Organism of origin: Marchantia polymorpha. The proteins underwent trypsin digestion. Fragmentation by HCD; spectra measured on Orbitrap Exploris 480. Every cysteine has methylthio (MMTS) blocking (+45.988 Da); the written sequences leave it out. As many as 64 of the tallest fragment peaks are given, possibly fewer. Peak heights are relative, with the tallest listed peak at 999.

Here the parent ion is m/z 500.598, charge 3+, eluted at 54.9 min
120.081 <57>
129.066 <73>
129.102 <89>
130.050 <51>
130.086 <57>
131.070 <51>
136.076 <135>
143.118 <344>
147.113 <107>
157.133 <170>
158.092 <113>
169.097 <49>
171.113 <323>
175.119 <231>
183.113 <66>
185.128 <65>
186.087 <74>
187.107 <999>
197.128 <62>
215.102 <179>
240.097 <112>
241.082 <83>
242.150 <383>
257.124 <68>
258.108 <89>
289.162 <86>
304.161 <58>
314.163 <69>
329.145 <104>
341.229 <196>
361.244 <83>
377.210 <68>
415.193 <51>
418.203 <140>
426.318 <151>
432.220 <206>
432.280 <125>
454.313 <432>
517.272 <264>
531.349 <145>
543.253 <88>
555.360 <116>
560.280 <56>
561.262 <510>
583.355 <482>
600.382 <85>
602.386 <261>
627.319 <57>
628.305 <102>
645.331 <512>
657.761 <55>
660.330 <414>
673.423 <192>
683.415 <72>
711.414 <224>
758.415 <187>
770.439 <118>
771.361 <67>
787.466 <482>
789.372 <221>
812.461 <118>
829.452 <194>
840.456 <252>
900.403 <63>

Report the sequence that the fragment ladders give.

The precursor at m/z 500.598 with charge 3+ has a neutral mass of 1498.772 Da.

y ladder, read from the C-terminal end, beginning with water plus a proton (19.018):
y1 175.119: +156.101 = R
y2 304.161: +129.042 = E
y3 432.220: +128.059 = Q
y4 561.262: +129.042 = E
y5 660.330: +99.068 = V
y6 789.372: +129.042 = E
Last y -> MH+ (whole peptide): 710.41 = an open gap

b ladder (N-terminus first), start = proton (1.007):
b? 341.229: +340.222 = an open gap
b? 454.313: +113.084 = L/I
b? 583.355: +129.042 = E
b? 711.414: +128.059 = Q
b? 840.456: +129.042 = E

Result: [340.222]LEQEVEQER, incomplete where a mass is shown. L is written for L/I.

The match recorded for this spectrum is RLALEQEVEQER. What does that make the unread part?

RLA accounts for the 340.222 gap (calc. 340.222).
The whole peptide comes to 1498.774 Da, against 1498.772 measured.

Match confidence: 0.99
Fragment annotation:
561.262,y4
583.355,b5
454.313,b4
660.330,y5
840.456,b7
175.119,y1
711.414,b6
789.372,y6
432.220,y3
341.229,b3
426.318,a4
812.461,a7
555.360,a5
158.092,y1-NH3
543.253,y4-H2O
683.415,a6
771.361,y6-H2O
900.403,y7-NH3
304.161,y2
415.193,y3-NH3
Probably co-isolated: GLAIQVEGGR (2+), giving b2 171.113, b3 242.150, y3 289.162, y4 418.203, y5 517.272, y6 645.331, y7 758.415, y8 829.452